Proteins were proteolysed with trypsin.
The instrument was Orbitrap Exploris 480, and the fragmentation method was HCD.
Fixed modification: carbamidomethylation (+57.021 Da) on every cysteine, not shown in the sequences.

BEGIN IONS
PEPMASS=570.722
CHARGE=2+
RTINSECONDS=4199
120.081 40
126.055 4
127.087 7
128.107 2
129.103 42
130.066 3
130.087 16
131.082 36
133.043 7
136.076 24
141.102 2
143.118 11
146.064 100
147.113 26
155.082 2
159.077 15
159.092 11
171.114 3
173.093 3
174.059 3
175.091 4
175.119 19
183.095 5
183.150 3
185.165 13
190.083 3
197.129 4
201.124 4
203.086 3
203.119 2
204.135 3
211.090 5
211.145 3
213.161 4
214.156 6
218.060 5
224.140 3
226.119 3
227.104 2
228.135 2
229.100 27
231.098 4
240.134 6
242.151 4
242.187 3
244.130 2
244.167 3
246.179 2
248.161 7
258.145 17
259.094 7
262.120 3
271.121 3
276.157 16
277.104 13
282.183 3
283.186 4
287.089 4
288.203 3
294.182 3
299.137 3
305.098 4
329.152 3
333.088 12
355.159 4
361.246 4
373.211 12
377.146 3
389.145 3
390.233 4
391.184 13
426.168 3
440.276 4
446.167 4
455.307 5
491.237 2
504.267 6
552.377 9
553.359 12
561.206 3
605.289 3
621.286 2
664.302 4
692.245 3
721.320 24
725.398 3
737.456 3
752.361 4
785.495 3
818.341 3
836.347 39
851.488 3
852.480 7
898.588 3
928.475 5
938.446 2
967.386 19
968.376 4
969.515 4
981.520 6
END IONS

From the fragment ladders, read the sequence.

From precursor m/z 570.722 and charge 2+, the neutral mass comes to 1139.429 Da.

Reading from the C-terminal end, the y series starts at water plus a proton (19.018):
y1 147.113: +128.095 = K
y2 276.157: +129.044 = E
y3 391.184: +115.027 = D
y4 504.267: +113.083 = L/I
y5 664.302: +160.035 = C(+57.02)
y6 721.320: +57.018 = G
y7 836.347: +115.027 = D
y8 967.386: +131.039 = M
The gap from the last y ion to the whole peptide (MH+) is 173.05, which corresponds to M with the terminal +42.01

b ladder, read from the N-terminal end, beginning with a proton (1.007):
b1 174.059: +173.052 = M with the terminal +42.01
b2 305.098: +131.039 = M

For the matched peptide, (+42.01)-MMDGCLDEK, the calculated mass is 1139.430 Da. Telling L from I takes more than these masses.

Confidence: 85%
Interpreted peaks:
146.064 → a1
129.103 → y1-H2O
836.347 → y7
147.113 → y1
721.320 → y6
967.386 → y8
258.145 → y2-H2O
130.087 → y1-NH3
276.157 → y2
391.184 → y3
277.104 → a2
333.088 → internal-DGC
133.043 → immonium C(cam)
504.267 → y4
287.089 → b2-H2O
664.302 → y5
305.098 → b2
818.341 → y7-H2O
174.059 → b1